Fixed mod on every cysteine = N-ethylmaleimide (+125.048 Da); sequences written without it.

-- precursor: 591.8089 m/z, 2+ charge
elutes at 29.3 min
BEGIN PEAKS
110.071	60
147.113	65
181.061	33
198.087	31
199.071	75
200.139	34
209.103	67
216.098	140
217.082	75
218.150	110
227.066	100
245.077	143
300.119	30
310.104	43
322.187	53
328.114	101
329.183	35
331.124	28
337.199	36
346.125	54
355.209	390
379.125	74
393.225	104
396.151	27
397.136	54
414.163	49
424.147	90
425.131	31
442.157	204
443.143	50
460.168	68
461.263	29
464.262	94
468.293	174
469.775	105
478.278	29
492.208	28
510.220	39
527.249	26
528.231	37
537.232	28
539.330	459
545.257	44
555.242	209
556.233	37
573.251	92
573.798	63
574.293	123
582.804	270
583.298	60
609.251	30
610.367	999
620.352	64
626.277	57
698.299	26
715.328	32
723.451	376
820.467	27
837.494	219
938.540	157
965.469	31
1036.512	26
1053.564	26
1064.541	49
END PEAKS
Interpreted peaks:
- 147.113: y1 +K
- 218.150: y2 +A
- 355.209: y3 +H
- 468.293: y4 +I
- 539.330: y5 +A
- 610.367: y6 +A
- 723.451: y7 +L
- 837.494: y8 +N
- 938.540: y9 +T
- 469.775: y9++
- 1053.564: y10 +D
- 245.077: b2 +ED
- 346.125: b3 +T
- 460.168: b4 +N
- 573.251: b5 +L
- 715.328: b7 +AA
- 965.469: b9 +IH
- 1036.512: b10 +A
- 200.139: y2-H2O
- 337.199: y3-H2O
- 820.467: y8-NH3
- 461.263: y9-NH3++
- 227.066: b2-H2O
- 328.114: b3-H2O
- 442.157: b4-H2O
- 443.143: b4-NH3
- 555.242: b5-H2O
- 626.277: b6-H2O
- 698.299: b7-NH3
- 217.082: a2
- 545.257: a5
- 582.804: prec-H2O++
- 583.298: prec-NH3++
- 198.087: TN-H2O internal
- 209.103: HA internal
- 216.098: TN internal
- 322.187: AIH internal
- 329.183: TNL internal
- 331.124: DTN internal
- 393.225: AAIH internal
- 110.071: immonium H
Leading candidate: EDTNLAAIHAK
Assignment confidence: confident, 99%
Also possible: n/a
Mods: none; Molecular formula: C50H83N15O18; Precursor mass error: -0.7 ppm; Share of listed intensity explained: 82%; Cleavages seen: 10 of 10; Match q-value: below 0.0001; Observed mass: 1181.603 Da

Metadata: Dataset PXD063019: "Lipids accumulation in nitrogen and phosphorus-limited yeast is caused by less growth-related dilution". Species in the dataset: Yarrowia lipolytica and Rhodotorula toruloides. The sample: strain: IFO0880; material: cells; method: label-free data-dependent acquisition, Orbitrap Fusion Lumos. Cleavage enzyme: trypsin. The experiment used HCD for fragmentation.